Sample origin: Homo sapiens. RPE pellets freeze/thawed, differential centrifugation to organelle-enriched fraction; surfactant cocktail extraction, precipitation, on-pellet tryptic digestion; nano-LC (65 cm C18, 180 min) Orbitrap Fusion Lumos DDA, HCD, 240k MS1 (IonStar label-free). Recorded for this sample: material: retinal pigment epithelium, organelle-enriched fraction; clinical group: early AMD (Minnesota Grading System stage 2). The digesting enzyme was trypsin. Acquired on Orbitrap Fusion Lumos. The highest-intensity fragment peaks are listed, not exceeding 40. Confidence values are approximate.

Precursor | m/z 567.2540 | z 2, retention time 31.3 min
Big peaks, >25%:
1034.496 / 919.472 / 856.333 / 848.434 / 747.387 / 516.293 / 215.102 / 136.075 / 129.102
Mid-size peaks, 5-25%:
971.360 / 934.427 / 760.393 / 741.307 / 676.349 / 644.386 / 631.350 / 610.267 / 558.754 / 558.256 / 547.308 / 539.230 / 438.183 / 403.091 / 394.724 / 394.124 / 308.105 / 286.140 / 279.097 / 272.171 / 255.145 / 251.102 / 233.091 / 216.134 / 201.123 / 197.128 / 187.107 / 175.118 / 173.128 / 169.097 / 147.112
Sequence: C(+39.99)SDGSKPFPR, likely
Precursor neutral mass: 1132.493 Da
Peak labels: 175.12 = y1, 272.17 = y2, 516.29 = y4, 644.39 = y5, 394.72 = y7^2, 403.09 = b4, 255.15 = y2-NH3